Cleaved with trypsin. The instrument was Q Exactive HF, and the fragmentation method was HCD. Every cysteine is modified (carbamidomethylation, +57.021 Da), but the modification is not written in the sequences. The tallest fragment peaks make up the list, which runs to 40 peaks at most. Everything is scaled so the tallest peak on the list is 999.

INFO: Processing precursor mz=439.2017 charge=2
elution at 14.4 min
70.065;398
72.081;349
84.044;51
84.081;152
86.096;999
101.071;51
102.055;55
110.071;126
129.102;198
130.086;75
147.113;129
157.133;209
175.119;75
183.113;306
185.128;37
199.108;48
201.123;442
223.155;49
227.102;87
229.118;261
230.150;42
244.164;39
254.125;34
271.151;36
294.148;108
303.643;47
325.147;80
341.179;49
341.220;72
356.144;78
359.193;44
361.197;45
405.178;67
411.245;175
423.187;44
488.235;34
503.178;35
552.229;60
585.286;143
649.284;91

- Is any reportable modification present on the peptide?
  Yes, report oxidation on M6.

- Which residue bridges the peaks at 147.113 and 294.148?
  Taking the difference yields 147.035, in agreement with methionine (M) with oxidation, residue mass 147.035.

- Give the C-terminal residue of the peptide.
  Residue: lysine (K).

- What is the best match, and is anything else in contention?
  LDPEEM[+15.9949]K
P(correct): 85%

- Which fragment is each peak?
  70.065	imm(P)
84.044	imm(E-H2O)
84.081	imm(K-NH3)
86.096	imm(L/I)
102.055	imm(E)
129.102	y1-H2O
130.086	y1-NH3
147.113	y1
199.108	internal PE-CO
201.123	a2
227.102	internal PE
229.118	b2
230.150	y2-CH4SO
294.148	y2
325.147	y5²⁺
356.144	internal PEE
359.193	y3-CH4SO
405.178	y3-H2O
423.187	y3
488.235	y4-CH4SO
503.178	internal PEEM[+15.9949]
552.229	y4
585.286	y5-CH4SO
649.284	y5

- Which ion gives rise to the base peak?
  Assignment for m/z 86.096: imm(L/I), i.e. the immonium ion of leucine or isoleucine.

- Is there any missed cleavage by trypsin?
  Zero.

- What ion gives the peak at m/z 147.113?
  mz=147.113; ion=y1; description=the last residue (K), charge 1+

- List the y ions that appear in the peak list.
  y1, y2, y3, y4 and y5.